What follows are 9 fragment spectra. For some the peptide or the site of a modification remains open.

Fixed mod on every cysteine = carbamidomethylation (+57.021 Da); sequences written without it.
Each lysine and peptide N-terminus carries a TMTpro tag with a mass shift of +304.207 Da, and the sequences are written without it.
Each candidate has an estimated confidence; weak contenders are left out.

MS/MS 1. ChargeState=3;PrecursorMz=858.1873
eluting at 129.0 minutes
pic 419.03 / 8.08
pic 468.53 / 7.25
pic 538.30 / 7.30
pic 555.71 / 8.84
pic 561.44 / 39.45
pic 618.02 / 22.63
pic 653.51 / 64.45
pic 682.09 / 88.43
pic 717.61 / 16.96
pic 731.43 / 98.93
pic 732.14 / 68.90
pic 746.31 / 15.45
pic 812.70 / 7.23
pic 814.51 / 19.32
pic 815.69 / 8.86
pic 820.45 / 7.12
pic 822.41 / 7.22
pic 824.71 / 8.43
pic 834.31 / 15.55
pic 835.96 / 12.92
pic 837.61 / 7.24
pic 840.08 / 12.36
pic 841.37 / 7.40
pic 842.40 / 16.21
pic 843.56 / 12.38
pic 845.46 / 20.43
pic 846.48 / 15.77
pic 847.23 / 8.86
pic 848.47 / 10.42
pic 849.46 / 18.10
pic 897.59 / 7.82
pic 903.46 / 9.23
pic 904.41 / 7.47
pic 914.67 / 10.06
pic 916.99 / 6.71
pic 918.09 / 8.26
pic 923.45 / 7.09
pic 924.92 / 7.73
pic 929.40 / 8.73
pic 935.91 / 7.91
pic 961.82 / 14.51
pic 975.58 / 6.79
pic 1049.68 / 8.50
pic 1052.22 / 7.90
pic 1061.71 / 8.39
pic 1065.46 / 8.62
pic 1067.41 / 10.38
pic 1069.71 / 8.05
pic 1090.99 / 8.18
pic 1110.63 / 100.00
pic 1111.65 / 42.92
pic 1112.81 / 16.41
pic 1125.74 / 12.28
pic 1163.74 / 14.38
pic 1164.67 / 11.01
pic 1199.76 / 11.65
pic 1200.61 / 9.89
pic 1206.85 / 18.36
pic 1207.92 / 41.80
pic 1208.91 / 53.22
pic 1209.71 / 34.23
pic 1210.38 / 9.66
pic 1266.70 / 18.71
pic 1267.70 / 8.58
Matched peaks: none made
Top hit: no confident match

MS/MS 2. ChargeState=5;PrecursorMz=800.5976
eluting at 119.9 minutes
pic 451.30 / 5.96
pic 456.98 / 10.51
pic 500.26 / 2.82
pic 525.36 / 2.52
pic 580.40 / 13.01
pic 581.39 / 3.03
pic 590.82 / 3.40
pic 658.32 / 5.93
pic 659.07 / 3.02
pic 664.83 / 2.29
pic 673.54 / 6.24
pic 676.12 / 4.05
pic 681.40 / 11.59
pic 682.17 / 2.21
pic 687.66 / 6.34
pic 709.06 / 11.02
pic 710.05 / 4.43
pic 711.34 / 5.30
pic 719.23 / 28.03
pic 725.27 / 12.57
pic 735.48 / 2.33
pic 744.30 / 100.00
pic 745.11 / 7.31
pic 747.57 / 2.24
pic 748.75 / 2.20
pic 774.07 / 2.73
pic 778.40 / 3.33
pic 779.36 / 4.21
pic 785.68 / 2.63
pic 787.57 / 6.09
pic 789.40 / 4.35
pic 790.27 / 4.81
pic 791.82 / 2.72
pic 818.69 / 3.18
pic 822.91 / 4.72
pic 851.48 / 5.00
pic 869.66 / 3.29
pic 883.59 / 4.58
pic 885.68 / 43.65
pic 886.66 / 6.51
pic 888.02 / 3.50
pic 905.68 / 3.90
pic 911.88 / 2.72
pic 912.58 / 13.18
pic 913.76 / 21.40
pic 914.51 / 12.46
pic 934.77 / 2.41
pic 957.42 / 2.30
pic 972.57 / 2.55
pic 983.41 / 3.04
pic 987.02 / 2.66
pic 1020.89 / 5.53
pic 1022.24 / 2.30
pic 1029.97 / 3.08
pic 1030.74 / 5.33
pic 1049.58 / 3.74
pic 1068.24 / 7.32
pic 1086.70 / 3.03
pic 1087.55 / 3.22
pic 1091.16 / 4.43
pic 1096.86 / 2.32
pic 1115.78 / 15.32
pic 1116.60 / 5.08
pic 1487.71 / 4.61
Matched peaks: none made
Top hit: no reliable match

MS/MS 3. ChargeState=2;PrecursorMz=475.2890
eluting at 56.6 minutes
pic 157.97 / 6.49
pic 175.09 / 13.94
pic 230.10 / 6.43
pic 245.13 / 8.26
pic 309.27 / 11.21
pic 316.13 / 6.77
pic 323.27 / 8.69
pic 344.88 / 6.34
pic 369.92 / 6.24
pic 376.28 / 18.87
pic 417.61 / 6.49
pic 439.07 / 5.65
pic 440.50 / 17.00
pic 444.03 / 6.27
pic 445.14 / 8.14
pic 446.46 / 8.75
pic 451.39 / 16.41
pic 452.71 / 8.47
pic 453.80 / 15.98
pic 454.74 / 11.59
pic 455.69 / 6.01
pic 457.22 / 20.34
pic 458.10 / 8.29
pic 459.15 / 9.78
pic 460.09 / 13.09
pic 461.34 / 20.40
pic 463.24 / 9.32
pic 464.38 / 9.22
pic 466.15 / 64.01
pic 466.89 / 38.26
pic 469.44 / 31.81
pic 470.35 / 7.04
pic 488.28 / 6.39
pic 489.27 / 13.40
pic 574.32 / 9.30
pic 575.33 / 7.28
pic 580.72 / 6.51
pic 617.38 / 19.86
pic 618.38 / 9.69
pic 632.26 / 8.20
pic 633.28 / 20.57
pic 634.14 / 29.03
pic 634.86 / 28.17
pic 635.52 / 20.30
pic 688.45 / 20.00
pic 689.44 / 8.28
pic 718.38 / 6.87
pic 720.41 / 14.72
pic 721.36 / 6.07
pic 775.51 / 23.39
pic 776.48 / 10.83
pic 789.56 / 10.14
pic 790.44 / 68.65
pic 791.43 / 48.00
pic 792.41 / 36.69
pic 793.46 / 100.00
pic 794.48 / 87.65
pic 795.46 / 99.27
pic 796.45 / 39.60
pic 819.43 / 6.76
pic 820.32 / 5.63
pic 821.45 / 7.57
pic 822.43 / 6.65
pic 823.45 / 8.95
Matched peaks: y1 = 175.09 | y6 = 574.32 | b1 = 376.28 | b4 = 617.38 | b5 = 688.45 | b6 = 775.51 | y2-NH3 = 245.13 | y3-NH3 = 316.13 | p-H2O²⁺ = 466.15 | b4 M+1 = 618.38 | b5 M+1 = 689.44 | b6 M+1 = 776.48
Top hit: AGAIASR - outside chance, 35%; or ALGAASR - outside chance, 35%
The fragments do not clearly separate these candidates.

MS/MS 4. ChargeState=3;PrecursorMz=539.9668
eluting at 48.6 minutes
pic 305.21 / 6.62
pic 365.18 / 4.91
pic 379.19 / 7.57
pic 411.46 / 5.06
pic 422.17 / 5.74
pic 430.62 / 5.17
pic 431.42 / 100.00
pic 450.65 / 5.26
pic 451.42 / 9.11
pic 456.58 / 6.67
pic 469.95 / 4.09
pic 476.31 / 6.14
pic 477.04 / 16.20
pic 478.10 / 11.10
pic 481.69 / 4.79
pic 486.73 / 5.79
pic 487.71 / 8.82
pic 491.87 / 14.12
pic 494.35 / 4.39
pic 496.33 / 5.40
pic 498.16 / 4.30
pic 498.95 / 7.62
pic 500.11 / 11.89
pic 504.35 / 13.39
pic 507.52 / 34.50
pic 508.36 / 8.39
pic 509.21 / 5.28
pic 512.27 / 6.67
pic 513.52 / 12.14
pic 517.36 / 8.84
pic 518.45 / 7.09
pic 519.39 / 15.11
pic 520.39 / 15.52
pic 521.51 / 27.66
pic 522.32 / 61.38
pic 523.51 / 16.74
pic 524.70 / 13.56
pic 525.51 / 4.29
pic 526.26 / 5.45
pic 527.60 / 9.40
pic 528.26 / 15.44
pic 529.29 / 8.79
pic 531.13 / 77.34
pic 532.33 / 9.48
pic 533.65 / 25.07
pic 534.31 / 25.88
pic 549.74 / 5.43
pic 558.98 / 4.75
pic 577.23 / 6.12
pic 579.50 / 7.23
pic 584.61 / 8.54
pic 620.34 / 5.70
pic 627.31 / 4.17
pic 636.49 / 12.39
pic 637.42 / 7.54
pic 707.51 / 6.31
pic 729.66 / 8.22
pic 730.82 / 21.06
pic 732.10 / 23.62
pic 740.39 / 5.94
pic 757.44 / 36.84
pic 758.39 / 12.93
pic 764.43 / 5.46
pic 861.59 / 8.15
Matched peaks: none made
Top hit: no peptide assigned

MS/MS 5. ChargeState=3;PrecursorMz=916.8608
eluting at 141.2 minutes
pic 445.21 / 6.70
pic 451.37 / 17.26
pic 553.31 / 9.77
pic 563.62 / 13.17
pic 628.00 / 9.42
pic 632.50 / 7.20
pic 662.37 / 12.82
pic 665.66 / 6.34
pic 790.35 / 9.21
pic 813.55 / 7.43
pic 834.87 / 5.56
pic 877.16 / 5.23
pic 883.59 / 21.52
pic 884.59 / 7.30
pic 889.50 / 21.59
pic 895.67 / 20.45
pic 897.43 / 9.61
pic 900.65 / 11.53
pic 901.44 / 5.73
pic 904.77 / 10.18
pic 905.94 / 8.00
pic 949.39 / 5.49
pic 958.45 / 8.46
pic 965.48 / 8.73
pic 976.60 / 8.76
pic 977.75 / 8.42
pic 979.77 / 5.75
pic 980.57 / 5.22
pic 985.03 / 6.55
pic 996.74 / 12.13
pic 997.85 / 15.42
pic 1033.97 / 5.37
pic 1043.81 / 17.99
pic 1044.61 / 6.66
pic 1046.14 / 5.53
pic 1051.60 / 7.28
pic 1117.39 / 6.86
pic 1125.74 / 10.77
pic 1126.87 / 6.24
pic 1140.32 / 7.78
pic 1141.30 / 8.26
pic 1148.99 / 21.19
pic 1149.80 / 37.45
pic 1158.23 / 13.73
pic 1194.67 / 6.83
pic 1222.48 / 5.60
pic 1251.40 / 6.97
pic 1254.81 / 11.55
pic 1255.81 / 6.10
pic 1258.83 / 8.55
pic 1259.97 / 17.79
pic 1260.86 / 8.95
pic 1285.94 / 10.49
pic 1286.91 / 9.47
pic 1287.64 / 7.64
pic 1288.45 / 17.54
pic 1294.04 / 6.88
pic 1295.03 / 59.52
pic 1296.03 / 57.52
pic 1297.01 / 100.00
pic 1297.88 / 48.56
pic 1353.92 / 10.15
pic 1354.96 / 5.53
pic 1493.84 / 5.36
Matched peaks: none made
Top hit: not identified

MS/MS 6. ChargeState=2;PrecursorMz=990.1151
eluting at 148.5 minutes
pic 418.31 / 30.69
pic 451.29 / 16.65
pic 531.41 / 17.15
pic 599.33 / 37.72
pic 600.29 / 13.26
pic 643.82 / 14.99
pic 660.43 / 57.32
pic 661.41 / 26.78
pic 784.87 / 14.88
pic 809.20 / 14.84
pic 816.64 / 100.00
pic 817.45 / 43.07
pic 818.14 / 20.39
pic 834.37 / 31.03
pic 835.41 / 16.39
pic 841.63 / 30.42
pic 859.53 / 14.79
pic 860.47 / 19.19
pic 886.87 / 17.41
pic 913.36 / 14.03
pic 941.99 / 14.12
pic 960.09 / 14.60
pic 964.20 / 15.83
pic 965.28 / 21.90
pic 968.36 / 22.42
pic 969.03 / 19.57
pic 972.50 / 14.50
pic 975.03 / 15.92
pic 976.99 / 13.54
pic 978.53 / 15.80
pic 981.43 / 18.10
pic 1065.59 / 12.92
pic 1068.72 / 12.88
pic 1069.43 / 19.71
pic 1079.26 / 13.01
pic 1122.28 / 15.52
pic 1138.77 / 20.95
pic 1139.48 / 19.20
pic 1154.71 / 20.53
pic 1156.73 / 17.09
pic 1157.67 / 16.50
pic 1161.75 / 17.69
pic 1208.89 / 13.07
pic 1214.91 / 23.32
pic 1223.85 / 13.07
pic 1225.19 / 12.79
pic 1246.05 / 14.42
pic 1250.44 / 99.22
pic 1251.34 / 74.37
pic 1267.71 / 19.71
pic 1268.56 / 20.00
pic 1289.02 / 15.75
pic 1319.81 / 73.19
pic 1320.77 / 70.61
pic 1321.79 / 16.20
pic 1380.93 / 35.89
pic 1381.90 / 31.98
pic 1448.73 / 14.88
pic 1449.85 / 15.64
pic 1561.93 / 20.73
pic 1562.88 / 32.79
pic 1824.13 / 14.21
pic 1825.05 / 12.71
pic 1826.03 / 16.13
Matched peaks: y5 = 599.33 | y12 = 1319.81 | y13 = 1448.73 | y14 = 1561.93 | b1 = 418.31 | b2 = 531.41 | b3 = 660.43 | b8 = 1154.71 | b9 = 1267.71 | b10 = 1380.93 | p-H2O²⁺ = 981.43 | y5 M+1 = 600.29 | b3 M+1 = 661.41 | y12 M+1 = 1320.77 | b10 M+1 = 1381.90
Top hit: ILEPGLNILIPVLDR - favoured, 70%

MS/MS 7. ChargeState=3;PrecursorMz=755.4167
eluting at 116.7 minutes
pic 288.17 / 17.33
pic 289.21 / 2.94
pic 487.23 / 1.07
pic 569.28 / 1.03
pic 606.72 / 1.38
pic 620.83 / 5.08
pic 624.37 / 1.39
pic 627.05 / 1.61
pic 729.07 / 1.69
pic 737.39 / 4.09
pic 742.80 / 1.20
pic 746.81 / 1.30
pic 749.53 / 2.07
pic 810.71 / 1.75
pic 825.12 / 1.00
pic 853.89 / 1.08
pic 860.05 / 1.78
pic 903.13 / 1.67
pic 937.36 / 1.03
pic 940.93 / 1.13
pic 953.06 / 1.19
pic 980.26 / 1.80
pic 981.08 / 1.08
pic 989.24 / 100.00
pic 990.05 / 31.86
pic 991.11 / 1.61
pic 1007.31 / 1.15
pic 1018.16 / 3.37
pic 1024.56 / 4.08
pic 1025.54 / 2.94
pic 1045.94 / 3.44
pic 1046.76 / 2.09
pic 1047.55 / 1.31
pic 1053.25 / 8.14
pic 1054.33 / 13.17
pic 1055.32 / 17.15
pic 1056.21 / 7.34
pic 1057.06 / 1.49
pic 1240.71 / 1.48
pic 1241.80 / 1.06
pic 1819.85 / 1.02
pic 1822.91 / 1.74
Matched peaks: y2 = 288.17 | y10 = 1024.56 | b4 = 737.39 | b8²⁺ = 620.83 | b16²⁺ = 989.24 | b17²⁺ = 1045.94 | p-H2O³⁺ = 749.53 | y10 M+1 = 1025.54
Top hit: SMTLPSYRPAPLVSGDLR - probable, 90%
Bond coverage: 4 of 17 | Protein's organism: Homo sapiens

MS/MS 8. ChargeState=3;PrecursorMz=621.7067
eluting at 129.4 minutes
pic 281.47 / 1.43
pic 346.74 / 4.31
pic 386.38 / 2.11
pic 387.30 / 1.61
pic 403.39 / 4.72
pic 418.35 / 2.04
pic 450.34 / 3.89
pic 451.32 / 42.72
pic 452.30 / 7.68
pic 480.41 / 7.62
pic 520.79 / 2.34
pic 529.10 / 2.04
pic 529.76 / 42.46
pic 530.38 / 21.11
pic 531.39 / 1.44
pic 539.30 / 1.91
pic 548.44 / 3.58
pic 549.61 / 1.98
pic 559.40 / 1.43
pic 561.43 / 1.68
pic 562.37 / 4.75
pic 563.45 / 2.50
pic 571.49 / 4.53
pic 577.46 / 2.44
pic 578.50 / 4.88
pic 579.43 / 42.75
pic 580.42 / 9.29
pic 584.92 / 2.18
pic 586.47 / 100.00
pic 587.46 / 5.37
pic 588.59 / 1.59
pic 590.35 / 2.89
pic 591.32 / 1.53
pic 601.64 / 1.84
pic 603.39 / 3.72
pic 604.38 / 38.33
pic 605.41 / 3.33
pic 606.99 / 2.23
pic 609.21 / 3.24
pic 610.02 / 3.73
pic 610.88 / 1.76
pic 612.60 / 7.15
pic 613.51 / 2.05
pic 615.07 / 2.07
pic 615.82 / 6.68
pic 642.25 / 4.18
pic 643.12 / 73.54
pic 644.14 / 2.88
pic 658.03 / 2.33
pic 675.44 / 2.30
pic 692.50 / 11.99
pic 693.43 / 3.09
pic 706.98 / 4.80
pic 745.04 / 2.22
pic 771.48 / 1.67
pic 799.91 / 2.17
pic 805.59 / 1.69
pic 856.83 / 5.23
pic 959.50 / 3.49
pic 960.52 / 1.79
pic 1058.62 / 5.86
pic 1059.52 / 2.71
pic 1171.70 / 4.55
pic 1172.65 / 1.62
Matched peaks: y1 = 451.32 | y2 = 579.43 | y3 = 692.50 | y3²⁺ = 346.74 | y4 = 805.59 | y4²⁺ = 403.39 | b1 = 418.35 | b6 = 959.50 | b6²⁺ = 480.41 | b7 = 1058.62 | b7²⁺ = 529.76 | b8 = 1171.70 | b9²⁺ = 643.12 | b10²⁺ = 706.98 | y2-NH3 = 562.37 | b7-H2O²⁺ = 520.79 | b3 or b8²⁺ = 586.47 | y1 M+1 = 452.30 | y2 M+1 = 580.42 | y3 M+1 = 693.43 | b6 M+1 = 960.52 | b7 M+1 = 1059.52 | b8 M+1 = 1172.65
Top hit: LPAEDEVLLQK - probable, 95%
Bond coverage: 6 of 10 | Protein's organism: Homo sapiens

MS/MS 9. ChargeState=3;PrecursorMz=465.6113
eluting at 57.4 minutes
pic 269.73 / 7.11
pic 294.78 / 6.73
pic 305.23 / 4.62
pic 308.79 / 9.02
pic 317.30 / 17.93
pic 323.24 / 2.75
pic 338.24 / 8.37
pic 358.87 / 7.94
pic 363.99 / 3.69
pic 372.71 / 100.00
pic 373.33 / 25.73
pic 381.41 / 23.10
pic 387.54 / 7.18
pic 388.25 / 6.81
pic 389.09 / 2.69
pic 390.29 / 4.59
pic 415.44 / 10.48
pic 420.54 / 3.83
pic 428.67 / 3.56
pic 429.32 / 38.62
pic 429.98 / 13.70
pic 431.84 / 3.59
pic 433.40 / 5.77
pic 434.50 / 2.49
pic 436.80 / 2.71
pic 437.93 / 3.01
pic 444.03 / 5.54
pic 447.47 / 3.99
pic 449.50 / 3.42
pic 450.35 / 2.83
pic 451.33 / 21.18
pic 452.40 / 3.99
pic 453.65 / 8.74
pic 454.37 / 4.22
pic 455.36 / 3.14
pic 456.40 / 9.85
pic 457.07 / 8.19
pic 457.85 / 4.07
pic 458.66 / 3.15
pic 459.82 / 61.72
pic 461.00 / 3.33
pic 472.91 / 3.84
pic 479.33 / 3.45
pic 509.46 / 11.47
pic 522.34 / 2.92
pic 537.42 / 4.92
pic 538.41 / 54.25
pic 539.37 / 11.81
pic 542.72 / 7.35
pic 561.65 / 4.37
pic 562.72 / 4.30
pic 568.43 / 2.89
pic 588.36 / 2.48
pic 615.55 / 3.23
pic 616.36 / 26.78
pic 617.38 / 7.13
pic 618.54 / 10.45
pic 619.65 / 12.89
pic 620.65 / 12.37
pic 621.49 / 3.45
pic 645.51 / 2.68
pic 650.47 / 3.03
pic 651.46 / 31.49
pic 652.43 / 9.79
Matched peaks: y1 = 451.33 | y2 = 538.41 | y3 = 651.46 | b2 = 479.33 | b3 = 616.36 | b3²⁺ = 308.79 | b4²⁺ = 372.71 | b5²⁺ = 429.32 | p-H2O³⁺ = 459.82 | y1 M+1 = 452.40 | y2 M+1 = 539.37 | b3 M+1 = 617.38 | y3 M+1 = 652.43
Top hit: SSHQLSK - favoured, 65%

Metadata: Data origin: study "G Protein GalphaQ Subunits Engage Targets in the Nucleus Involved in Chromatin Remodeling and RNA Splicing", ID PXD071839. Sample source (organism): Homo sapiens. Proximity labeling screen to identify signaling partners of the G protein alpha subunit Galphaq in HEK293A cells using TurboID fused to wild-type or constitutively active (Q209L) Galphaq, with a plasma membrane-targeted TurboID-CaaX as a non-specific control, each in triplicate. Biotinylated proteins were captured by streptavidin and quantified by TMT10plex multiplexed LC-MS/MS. Sample conditions: strain: HEK293A; material: cells; extract: streptavidin pulldown of biotinylated proteins; multiplexed conditions: Galphaq(Q209L)-TurboID, Galphaq(wild type)-TurboID, TurboID-CaaX control. Enzyme used for proteolysis: trypsin. Measured on Orbitrap Fusion (CID). Fragment m/z values are accurate only to about 0.5.